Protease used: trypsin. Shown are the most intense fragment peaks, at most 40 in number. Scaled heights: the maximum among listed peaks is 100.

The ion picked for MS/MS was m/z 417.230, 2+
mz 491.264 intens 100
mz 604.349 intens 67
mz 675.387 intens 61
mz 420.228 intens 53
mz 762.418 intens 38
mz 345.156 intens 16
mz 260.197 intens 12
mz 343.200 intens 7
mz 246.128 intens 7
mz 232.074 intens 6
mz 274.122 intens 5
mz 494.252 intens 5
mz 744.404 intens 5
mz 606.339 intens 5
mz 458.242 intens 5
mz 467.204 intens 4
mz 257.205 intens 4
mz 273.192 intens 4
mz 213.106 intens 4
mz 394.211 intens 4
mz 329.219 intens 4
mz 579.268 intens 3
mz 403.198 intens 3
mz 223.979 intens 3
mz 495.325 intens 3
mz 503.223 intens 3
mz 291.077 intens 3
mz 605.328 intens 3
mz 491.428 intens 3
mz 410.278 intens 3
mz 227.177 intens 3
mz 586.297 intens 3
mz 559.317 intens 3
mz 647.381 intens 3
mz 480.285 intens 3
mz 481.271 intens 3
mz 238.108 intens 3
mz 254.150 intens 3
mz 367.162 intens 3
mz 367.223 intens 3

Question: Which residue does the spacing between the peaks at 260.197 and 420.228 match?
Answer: Delta = 160.031; match: cysteine (C) with carbamidomethylation (residue mass 160.031).

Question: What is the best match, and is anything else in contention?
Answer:
1. ASALAC[+57.0215]LK (high)

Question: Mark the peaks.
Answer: AC[+57.0215] internal = 232.074 | C[+57.0215]L-CO internal = 246.128 | y2 = 260.197 | C[+57.0215]L internal = 274.122 | b4 = 343.200 | LAC[+57.0215] internal = 345.156 | y3-NH3 = 403.198 | y3 = 420.228 | LAC[+57.0215]L internal = 458.242 | y4 = 491.264 | y5 = 604.349 | y6 = 675.387 | y7-H2O = 744.404 | y7 = 762.418

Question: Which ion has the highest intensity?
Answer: It is y4 at m/z 491.264: the last 4 residues (ACLK), charge 1+.

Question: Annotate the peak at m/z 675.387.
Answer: The ion observed at m/z 675.387 is y6. It represents the last 6 residues (ALACLK), charge 1+.

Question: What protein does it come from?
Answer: Dihydrolipoyllysine-residue acetyltransferase component of pyruvate dehydrogenase complex, mitochondrial (DLAT, P10515), residues 483 to 490.

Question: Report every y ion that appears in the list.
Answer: y2, y3, y4, y5, y6 and y7.